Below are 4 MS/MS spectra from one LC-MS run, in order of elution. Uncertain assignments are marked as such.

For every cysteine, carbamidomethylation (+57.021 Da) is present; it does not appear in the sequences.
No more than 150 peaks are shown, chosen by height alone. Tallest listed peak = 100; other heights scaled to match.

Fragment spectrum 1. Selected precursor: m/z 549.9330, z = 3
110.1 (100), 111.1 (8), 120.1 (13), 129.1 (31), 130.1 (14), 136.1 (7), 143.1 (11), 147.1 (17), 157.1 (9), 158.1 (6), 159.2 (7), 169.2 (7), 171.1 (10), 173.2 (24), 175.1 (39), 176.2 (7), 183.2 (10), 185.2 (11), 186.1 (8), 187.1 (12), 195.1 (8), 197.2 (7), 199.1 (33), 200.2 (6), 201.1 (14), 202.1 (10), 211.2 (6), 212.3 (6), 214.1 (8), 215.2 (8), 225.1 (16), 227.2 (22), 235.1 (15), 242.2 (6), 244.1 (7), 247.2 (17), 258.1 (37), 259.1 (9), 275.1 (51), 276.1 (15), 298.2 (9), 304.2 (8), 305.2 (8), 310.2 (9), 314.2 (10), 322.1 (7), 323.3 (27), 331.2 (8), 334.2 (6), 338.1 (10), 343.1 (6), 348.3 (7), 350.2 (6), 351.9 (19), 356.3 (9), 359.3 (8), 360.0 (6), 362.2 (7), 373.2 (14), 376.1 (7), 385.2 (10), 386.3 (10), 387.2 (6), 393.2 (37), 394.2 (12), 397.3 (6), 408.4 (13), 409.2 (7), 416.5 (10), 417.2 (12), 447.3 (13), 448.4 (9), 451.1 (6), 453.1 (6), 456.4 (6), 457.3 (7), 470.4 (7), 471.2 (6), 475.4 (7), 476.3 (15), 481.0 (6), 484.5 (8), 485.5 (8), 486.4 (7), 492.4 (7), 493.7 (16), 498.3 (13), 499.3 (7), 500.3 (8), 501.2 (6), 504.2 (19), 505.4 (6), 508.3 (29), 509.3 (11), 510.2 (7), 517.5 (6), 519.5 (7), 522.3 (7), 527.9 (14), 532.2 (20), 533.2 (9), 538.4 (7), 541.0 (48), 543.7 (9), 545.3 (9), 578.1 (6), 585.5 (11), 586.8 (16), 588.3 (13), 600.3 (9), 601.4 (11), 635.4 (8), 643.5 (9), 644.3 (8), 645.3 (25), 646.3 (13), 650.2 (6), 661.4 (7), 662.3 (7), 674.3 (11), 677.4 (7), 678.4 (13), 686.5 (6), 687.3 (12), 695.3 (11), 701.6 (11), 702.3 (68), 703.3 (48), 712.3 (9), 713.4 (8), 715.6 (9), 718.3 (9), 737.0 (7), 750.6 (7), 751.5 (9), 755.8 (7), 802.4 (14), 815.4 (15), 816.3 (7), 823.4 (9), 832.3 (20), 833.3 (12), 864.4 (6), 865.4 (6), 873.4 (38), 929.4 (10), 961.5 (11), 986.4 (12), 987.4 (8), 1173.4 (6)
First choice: HHSLGEGNIGHDAFR selected as M+1 99%
Mods: none
Order not fixed by the main ion series: none
Explained peaks: imm H (110.1); y6 (702.3); b2 (275.1); y1 (175.1); y3 (393.2); y4 (508.3); y5^2 (323.3); y5 (645.3); b8 (832.3); b5 (532.2); a5 or y14^3 (504.2); a2 (247.2); y11^2 (586.8); y7 (815.4); y5 isotope (646.3); imm F (120.1); y3 isotope (394.2); b8 isotope (833.3); y9 (986.4); y4 isotope (509.3); y8 (929.4); p-H2O^3 (543.7); y12^2 (643.5); b5 isotope (533.2); y1-H2O (157.1); b7 (718.3); y2-H2O (304.2); y9 isotope (987.4); y2 (322.1); b3 (362.2); b6 (661.4); b4-H2O (457.3); y7 isotope (816.3); a3 (334.2)

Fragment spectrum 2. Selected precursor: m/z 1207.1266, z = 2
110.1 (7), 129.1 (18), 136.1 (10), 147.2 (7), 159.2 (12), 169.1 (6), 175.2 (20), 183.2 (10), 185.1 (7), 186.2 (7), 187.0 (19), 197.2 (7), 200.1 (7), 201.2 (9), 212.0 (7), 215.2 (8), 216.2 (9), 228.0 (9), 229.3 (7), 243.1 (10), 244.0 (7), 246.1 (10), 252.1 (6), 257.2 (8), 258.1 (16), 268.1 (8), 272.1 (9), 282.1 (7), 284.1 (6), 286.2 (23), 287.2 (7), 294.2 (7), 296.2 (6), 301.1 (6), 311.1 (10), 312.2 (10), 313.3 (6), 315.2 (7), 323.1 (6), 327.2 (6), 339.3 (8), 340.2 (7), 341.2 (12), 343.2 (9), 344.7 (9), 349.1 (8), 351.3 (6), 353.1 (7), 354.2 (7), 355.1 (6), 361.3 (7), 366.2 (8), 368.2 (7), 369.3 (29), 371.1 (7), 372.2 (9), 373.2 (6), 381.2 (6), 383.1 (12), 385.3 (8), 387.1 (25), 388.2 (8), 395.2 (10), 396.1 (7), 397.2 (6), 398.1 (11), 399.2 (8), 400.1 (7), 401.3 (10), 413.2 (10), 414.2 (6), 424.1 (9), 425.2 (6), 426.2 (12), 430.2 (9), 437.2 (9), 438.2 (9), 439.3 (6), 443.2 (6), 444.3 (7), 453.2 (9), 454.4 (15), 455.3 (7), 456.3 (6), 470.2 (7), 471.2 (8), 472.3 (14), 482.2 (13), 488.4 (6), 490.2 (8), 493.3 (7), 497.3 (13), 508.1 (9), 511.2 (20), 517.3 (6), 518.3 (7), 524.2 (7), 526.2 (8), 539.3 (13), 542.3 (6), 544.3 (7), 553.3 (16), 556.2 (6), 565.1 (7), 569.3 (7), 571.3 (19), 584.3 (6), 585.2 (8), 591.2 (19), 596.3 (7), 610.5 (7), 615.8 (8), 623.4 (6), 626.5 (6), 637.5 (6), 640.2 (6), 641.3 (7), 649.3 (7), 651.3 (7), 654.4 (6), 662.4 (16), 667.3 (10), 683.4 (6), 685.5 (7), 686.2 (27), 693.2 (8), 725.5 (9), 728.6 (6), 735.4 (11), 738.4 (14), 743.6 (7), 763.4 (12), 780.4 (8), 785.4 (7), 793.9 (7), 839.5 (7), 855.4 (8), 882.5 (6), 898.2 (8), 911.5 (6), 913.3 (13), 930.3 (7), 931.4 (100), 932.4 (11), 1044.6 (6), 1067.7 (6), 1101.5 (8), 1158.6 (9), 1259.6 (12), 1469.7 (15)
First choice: GEVTLAGGATSPLTGGLPATATEDVK 99%
Mods: none
Precursor error: +0.1 ppm
Order not fixed by the main ion series: G1-E2, L5-A6, G7-S11, P12-L13, P18-A19
Explained peaks: y9 (931.4); b4 (387.1); b3 (286.2); b6 (571.3); b2 (187.0); y5 (591.2); y1-H2O (129.1); a3 (258.1); y6 (662.4); b6-H2O (553.3); y15 (1469.7); b9-H2O (738.4); a5 or y4-H2O (472.3); b5-H2O (482.2); y13 (1259.6); y7 (763.4); y15^2 (735.4); y9 isotope (932.4); b8-H2O (667.3); y2 (246.1); y12 (1158.6); y3-H2O (343.2); b3-H2O (268.1); y4 (490.2); y11 (1101.5); b4 isotope (388.2); b10-H2O (839.5); y3 (361.3); y1 (147.2); y10 (1044.6)

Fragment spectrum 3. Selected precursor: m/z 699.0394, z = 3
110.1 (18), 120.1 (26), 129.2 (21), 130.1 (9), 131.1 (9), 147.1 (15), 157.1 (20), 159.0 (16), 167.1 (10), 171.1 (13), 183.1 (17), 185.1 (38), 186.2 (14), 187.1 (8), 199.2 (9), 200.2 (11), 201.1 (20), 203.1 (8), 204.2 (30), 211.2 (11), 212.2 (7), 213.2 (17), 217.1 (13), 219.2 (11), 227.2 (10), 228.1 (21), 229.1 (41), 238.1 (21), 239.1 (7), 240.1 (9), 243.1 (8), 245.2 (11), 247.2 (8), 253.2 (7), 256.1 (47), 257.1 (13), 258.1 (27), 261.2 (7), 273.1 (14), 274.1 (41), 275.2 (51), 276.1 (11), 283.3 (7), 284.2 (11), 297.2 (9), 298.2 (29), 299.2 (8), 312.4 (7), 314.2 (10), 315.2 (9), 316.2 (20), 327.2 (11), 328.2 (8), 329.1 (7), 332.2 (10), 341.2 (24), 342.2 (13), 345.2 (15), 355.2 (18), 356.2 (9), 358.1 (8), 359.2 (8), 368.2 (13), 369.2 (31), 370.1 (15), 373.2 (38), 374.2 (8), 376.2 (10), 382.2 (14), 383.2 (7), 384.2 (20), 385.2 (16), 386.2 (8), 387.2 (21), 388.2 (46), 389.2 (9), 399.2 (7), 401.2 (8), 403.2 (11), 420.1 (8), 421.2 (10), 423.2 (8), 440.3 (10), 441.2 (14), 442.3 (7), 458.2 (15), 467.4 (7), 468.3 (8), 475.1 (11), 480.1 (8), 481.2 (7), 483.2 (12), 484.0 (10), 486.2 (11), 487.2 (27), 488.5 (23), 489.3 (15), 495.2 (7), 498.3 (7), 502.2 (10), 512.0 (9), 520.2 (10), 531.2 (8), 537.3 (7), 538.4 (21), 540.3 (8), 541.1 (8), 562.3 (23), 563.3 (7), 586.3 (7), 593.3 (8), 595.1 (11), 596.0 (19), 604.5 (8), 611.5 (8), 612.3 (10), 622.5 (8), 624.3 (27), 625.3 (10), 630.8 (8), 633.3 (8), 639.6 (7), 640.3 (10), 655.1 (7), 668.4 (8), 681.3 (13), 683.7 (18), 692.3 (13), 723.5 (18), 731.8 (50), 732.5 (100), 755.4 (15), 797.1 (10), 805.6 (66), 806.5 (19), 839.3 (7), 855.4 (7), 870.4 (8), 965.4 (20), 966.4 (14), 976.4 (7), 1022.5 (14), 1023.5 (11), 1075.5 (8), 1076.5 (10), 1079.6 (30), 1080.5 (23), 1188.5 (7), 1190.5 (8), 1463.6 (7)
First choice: LNSAVFPSAQ(deam)GGPLMHVIAGK 55%; or LN(deam)SAVFPSAQGGPLMHVIAGK 35%
The fragments leave the site open.
Explained peaks, taking the likeliest candidate: y15^2 (732.5); y3 (275.2); y4 (388.2); b4-NH3 (369.2); y11 (1079.6); y2 (204.2); b3-NH3 (298.2); y5 (487.2); y6 (624.3); y3-NH3 (258.1); imm F (120.1); y11 isotope (1080.5); b2 (228.1); imm H (110.1); y1 (147.1); y7 (755.4); y10 (1022.5); b4-H2O (368.2); y10 isotope (1023.5); y6 isotope (625.3); y13^2 (640.3); y10^2 (512.0); b3-H2O (297.2); y4 isotope (389.2); y11^2 (540.3); b5-NH3 (468.3); b9-NH3 (870.4); b11^2 (537.3); y17^2 (855.4)

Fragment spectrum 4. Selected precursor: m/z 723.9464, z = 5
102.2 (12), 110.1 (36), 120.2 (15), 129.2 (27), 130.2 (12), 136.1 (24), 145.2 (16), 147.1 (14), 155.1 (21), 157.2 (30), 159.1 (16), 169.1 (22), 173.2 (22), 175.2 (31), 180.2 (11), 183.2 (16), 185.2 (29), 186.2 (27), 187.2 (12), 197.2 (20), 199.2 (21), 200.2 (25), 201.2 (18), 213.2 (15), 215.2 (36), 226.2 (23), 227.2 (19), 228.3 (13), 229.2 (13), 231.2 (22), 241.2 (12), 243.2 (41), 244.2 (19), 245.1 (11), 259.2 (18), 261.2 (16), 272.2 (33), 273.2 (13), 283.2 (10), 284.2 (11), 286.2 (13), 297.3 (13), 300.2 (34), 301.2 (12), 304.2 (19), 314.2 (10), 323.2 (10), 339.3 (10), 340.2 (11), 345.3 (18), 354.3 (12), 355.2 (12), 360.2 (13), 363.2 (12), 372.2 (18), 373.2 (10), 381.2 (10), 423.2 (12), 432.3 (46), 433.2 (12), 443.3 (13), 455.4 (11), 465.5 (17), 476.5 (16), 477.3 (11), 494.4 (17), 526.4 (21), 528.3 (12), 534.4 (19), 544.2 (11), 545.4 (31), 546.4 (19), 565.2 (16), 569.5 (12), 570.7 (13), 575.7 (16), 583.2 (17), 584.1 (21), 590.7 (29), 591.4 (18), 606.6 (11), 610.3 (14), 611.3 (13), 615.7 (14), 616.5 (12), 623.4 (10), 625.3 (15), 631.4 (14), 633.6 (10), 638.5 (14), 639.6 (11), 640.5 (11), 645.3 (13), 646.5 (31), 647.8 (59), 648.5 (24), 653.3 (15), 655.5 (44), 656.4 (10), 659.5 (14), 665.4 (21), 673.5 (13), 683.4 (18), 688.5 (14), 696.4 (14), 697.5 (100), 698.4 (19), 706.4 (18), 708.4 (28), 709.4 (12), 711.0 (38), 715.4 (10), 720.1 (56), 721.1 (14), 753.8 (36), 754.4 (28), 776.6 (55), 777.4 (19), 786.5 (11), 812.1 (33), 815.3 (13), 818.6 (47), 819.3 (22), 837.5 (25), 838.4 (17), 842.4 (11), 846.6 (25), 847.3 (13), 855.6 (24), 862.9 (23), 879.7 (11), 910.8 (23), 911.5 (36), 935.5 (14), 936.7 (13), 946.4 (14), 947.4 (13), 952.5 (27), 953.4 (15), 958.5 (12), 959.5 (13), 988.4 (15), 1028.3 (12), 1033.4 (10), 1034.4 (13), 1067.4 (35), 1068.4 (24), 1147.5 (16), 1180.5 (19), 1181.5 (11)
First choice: DKHM(ox)TADAAAHEVIEGQATALEELDDEYLKER selected as M+1 99%
Mods: oxidation on M4
Order not fixed by the main ion series: D1-H3, T5-D7, A8-E12, G16-A18, L21-E22, E23-L24
Explained peaks: b13^2 (697.5); b12^2 (647.8); y12^2 (776.6); b15^2 (818.6); y3 (432.3); y10^2 (655.5); b14^2 (753.8); imm H (110.1); y8 (1067.4); y13^2 (812.1); y1 (175.2); y4 (545.4); y1-H2O (157.2); y5 (708.4); y7 (952.5); y6 (837.5); imm Y (136.1); y8 isotope (1068.4); b2-H2O (226.2); y2 (304.2); y6 isotope (838.4); y7 isotope (953.4); y7-NH3 (935.5); b18^2 (946.4); b7 (815.3); y2-H2O (286.2); y5 isotope (709.4); b3-H2O (363.2); b4 (528.3); y3 isotope (433.2); b3 (381.2)

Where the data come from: Organism(s): Salmonella phage SPN3US. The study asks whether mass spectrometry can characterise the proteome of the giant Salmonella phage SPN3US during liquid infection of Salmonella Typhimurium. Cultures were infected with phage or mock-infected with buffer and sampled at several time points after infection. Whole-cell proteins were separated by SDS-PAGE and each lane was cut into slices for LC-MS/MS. The sample: material: cells; medium: M9CA medium with glucose. The proteins underwent trypsin digestion. Source instrument: Orbitrap Fusion Lumos. Fragment masses are of low resolution, good to about 0.5 m/z.